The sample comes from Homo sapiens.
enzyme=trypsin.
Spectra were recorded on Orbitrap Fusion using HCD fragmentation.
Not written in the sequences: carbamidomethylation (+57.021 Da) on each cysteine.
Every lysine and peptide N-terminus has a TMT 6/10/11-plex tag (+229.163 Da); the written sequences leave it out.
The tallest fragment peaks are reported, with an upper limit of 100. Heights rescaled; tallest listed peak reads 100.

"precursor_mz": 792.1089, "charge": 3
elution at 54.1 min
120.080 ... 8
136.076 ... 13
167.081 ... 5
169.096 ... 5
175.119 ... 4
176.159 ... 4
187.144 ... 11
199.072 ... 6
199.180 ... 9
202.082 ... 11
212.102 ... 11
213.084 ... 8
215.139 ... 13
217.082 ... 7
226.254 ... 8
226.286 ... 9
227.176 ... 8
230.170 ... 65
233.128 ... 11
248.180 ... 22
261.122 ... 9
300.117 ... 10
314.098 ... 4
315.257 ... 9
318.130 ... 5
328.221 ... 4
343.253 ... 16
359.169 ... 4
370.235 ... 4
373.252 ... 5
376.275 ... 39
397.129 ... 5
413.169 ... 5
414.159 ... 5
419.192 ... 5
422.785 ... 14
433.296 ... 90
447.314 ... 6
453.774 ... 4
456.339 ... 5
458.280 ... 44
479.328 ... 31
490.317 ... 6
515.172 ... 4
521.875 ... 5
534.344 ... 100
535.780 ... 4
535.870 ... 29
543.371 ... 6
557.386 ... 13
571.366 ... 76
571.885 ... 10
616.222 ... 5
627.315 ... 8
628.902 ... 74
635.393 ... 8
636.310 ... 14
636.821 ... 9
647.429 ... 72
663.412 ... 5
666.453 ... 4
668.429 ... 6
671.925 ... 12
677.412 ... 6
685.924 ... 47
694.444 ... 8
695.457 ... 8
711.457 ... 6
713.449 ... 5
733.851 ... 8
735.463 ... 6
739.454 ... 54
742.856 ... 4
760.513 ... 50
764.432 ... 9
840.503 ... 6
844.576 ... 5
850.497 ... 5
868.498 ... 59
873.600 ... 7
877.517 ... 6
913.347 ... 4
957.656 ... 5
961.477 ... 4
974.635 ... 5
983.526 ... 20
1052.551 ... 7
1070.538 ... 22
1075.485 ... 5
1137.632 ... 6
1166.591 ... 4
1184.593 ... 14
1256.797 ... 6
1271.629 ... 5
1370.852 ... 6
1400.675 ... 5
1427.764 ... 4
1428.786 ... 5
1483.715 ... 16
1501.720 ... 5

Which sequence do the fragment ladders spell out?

The precursor, m/z 792.1089 with charge state 3+, has neutral mass 2373.305 Da.

y series, reading in from the C-terminus, initial value water plus a proton (19.018):
y1 376.275: +357.257 = K(+229.16)
y2 433.296: +57.021 = G
y3 534.344: +101.048 = T
y4 647.429: +113.085 = L/I
y5 760.513: +113.084 = L/I
y6 873.600: +113.087 = L/I
y7 974.635: +101.035 = T
The whole peptide (MH+) lies 1399.68 above the last y ion, matching an unread stretch

For the b series, read from the N-terminus and start from a proton (1.007):
b1 343.253: +342.246 = L/I with the terminal +229.16
b2 458.280: +115.027 = D
b3 571.366: +113.086 = L/I
b5 739.454: +168.088 = a gap (could be A + P, in either order)
b6 868.498: +129.044 = E
b7 983.526: +115.028 = possibly D
b9 1184.593: +201.067 = a gap (could be N + S, in either order)
b10 1271.629: +87.036 = S
b11 1400.675: +129.046 = E
b12 1501.720: +101.045 = T

Partial sequence: LDL<gap 168.088>E<gap 115.028><gap 201.067>SETLLLTGK. Mass does not tell L from I, so L stands for either.

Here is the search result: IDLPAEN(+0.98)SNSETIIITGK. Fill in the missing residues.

PA accounts for the 168.088 gap (calc. 168.090).
N(+0.98) accounts for the 115.028 gap (calc. 115.027).
SN accounts for the 201.067 gap (calc. 201.075).
The whole peptide comes to 2373.304 Da, against 2373.305 measured.

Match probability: 0.99
Ions assigned:
- int PA, 169.10
- int TI-CO, 187.14
- int SE-H2O, 199.07
- int II-CO, 199.18
- int SN, 202.08
- int TI, 215.14
- int SE, 217.08
- int II, 227.18
- intact tag, 230.17
- int SET-H2O, 300.12
- a1, 315.26
- int SET, 318.13
- int TII, 328.22
- b1, 343.25
- y1, 376.28
- int PAEN(+0.98), 413.17
- y2, 433.30
- b2, 458.28
- y3, 534.34
- a3, 543.37
- b3, 571.37
- y4, 647.43
- a5, 711.46
- b5, 739.45
- y5, 760.51
- a6, 840.50
- b6, 868.50
- y6, 873.60
- y7, 974.64
- b7, 983.53
- b8-H2O, 1052.55
- b9-H2O, 1166.59
- b9, 1184.59
- b10, 1271.63
- b11, 1400.68
- b12-H2O, 1483.72
- b12, 1501.72